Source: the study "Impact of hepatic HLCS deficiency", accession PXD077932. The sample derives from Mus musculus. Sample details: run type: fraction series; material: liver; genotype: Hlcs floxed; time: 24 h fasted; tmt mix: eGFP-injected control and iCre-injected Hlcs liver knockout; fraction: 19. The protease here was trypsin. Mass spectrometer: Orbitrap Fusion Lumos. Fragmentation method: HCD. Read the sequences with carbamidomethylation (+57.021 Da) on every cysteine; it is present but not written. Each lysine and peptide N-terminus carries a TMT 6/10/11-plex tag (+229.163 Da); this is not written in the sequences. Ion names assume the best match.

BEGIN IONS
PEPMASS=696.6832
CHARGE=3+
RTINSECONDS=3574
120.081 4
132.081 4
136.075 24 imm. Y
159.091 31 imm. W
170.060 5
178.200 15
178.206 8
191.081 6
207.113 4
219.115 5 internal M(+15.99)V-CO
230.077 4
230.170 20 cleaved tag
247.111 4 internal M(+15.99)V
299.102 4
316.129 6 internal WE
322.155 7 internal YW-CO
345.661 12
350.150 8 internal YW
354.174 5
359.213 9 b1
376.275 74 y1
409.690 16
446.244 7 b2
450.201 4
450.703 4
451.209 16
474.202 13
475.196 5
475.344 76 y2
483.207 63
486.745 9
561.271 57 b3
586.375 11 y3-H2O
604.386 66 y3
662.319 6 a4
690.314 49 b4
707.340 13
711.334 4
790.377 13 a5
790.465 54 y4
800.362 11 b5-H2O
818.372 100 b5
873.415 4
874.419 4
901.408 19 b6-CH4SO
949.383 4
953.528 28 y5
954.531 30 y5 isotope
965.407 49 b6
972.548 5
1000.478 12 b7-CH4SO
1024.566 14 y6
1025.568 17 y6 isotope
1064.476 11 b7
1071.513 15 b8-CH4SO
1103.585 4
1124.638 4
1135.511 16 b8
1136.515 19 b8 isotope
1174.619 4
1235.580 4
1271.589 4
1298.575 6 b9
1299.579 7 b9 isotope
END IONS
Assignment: ESDEQM(+15.99)VAYWEVK (prob. 99%)
Mods: oxidation on M6
Chemical formula: C87[13C]8H144N18[15N]2O30S
Precursor error: -0.4 ppm
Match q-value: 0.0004
From protein: Phosphatidylcholine transfer protein (Pctp, P53808)
Protein positions: 92-104
Protein's organism: Mus musculus